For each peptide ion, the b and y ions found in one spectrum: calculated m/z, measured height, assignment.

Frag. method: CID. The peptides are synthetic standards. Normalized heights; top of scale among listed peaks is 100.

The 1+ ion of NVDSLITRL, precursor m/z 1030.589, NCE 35
702.451: 100 = y6
899.495: 10 = b8
817.478: 3 = y7
642.346: 2 = b6
916.546: 2 = y8
529.262: 2 = b5
615.419: 2 = y5
502.335: 1 = y4
743.393: 1 = b7
389.251: 1 = y3
329.146: 1 = b3
416.178: 1 = b4
288.203: 1 = y2

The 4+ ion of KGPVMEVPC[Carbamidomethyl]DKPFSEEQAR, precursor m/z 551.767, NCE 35
732.333: 100 = y12++
741.396: 79 = b7
642.328: 50 = b6
371.202: 18 = b7++
743.365: 14 = b13++
521.580: 7 = y13+++
683.806: 6 = y11++
503.257: 6 = y4
374.215: 4 = y3
513.285: 4 = b5
851.402: 4 = b15++
610.952: 3 = b16+++
603.791: 3 = y10++
382.245: 3 = b4
499.744: 3 = b9++
419.728: 2 = b8++
567.937: 2 = b15+++
632.300: 2 = y5
608.275: 1 = y15+++
781.867: 1 = y13++
360.170: 1 = y6++
846.388: 1 = y14++
786.881: 1 = b14++
677.317: 1 = b18+++
719.332: 1 = y6
246.156: 1 = y2
495.912: 1 = b13+++
524.923: 1 = b14+++
692.656: 1 = y18+++
653.638: 1 = b17+++
621.305: 1 = b11++
456.207: 1 = y11+++
564.595: 1 = y14+++
673.648: 1 = y17+++
446.890: 1 = b12+++
316.654: 1 = y5++
915.924: 1 = b16++
175.119: 1 = y1
252.132: 1 = y4++
641.298: 1 = y16+++
963.453: 1 = y8
414.539: 1 = b11+++
257.146: 1 = b5++
961.443: 1 = y16++
838.449: 1 = b8
557.257: 1 = b10++
866.400: 1 = y7
186.124: 1 = b2
364.521: 1 = y9+++
283.176: 1 = b3
1091.548: 1 = y9
187.611: 1 = y3++
1113.507: 1 = b10
1015.471: 1 = b18++
1038.480: 1 = y18++
191.626: 1 = b4++
998.480: 1 = b9
1206.575: 1 = y10

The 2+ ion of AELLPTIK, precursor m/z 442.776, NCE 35
684.465: 100 = y6
201.087: 44 = b2
571.381: 34 = y5
458.297: 30 = y4
314.171: 17 = b3
427.255: 14 = b4
342.736: 3 = y6++
407.258: 2 = y7++
286.194: 2 = y5++
738.440: 2 = b7
361.245: 1 = y3
147.113: 1 = y1
813.508: 1 = y7
260.197: 1 = y2
524.308: 1 = b5
625.356: 1 = b6
229.652: 1 = y4++

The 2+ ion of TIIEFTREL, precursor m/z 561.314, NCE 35
907.488: 100 = y7
495.766: 56 = b8++
454.248: 49 = y7++
794.404: 47 = y6
665.362: 42 = y5
215.139: 39 = b2
861.483: 29 = b7
518.293: 28 = y4
990.525: 23 = b8
457.266: 18 = b4
417.246: 18 = y3
328.223: 16 = b3
604.334: 10 = b5
261.145: 7 = y2
705.382: 6 = b6
431.245: 6 = b7++
333.184: 1 = y5++
1020.572: 1 = y8

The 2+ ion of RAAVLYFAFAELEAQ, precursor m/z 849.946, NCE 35
776.912: 100 = b14++
741.393: 83 = b13++
1039.572: 26 = b9
821.467: 25 = b7
1239.652: 24 = b11
892.504: 23 = b8
1110.609: 21 = b10
620.330: 19 = b11++
674.398: 17 = b6
1352.736: 17 = b12
676.872: 14 = b12++
1481.779: 13 = b13
660.320: 10 = y6
807.388: 9 = y7
511.335: 9 = b5
1552.816: 5 = b14
398.251: 5 = b4
589.283: 4 = y5
1025.494: 4 = y9
460.240: 4 = y4
1188.557: 4 = y10
878.425: 3 = y8
555.808: 3 = b10++
520.290: 2 = b9++
347.156: 2 = y3
1301.641: 2 = y11
299.183: 1 = b3
446.756: 1 = b8++
1400.710: 1 = y12
1471.747: 1 = y13

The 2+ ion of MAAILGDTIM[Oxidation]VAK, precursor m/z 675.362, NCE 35
850.434: 100 = y8
963.518: 56 = y9
500.290: 31 = b5
387.206: 20 = b4
274.122: 13 = b3
793.412: 12 = y7
1076.602: 8 = y10
1203.611: 7 = b12
464.254: 7 = y4
557.312: 6 = b6
574.323: 6 = y11++
1132.574: 5 = b11
577.338: 5 = y5
1147.639: 4 = y11
1033.506: 4 = b10
886.470: 4 = b9
773.386: 2 = b8
317.218: 2 = y3
482.263: 2 = y9++
218.150: 2 = y2
538.805: 1 = y10++
203.085: 1 = b2
1218.676: 1 = y12
339.696: 1 = y6++
397.210: 1 = y7++

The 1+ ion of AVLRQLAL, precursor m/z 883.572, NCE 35
752.478: 100 = b7
440.298: 72 = b4
681.441: 27 = b6
568.357: 22 = b5
713.467: 16 = y6
600.383: 14 = y5
812.535: 3 = y7
444.282: 3 = y4
284.197: 2 = b3
316.223: 1 = y3

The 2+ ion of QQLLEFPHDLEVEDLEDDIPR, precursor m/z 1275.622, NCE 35
1791.840: 100 = y15
857.436: 43 = y7
969.958: 32 = y16++
1442.701: 32 = y12
896.423: 26 = y15++
1938.908: 22 = y16
1091.021: 21 = y18++
1200.574: 20 = y10
972.463: 20 = y8
500.283: 18 = y4
1329.617: 17 = y11
1101.506: 17 = y9
1557.728: 16 = y13
1147.563: 14 = y19++
385.256: 12 = y3
1034.479: 10 = y17++
615.310: 9 = y5
1694.787: 9 = y14
847.897: 8 = y14++
744.352: 6 = y6
1211.592: 5 = y20++
1693.807: 4 = b14
1083.497: 4 = b18++
1108.542: 4 = b9
1221.626: 3 = b10
993.515: 3 = b8
759.404: 3 = b6
1578.780: 3 = b13
1350.669: 3 = b11
1935.933: 2 = b16
1140.039: 2 = b19++
1449.737: 2 = b12
1188.566: 1 = b20++
483.293: 1 = b4
612.335: 1 = b5
1806.891: 1 = b15
968.470: 1 = b16++
611.317: 1 = b10++
665.312: 1 = y11++
903.949: 1 = b15++
370.208: 1 = b3
779.368: 1 = y13++
856.456: 1 = b7
725.372: 1 = b12++

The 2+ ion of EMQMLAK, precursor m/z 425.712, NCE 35
218.150: 100 = y2
331.234: 74 = y3
462.274: 73 = y4
147.113: 23 = y1
590.333: 21 = y5
295.670: 16 = y5++
704.311: 7 = b6
261.090: 4 = b2
361.190: 2 = y6++
721.374: 2 = y6
389.149: 2 = b3
633.273: 2 = b5
520.189: 1 = b4

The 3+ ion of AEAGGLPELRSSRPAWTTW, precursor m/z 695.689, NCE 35
942.989: 100 = y17++
793.907: 29 = y13++
907.471: 28 = y16++
940.984: 23 = b18++
878.960: 11 = y15++
680.860: 8 = y11++
839.937: 5 = b16++
725.346: 5 = b8
664.309: 4 = y5
499.251: 4 = b6
624.318: 3 = y10++
593.272: 3 = y4
890.460: 3 = b17++
1168.596: 2 = b12
596.304: 2 = b7
850.449: 2 = y14++
761.362: 2 = y6
201.087: 2 = b2
541.285: 2 = b11++
272.124: 1 = b3
1007.511: 1 = y18++
459.235: 1 = y7++
306.145: 1 = y2
329.146: 1 = b4
994.532: 1 = b10
386.167: 1 = b5
917.463: 1 = y7
745.381: 1 = y12++
407.193: 1 = y3
205.097: 1 = y1
1004.495: 1 = y8
838.430: 1 = b9
711.378: 1 = b14++
546.267: 1 = y9++
1091.527: 1 = y9
1081.564: 1 = b11
1586.807: 1 = y13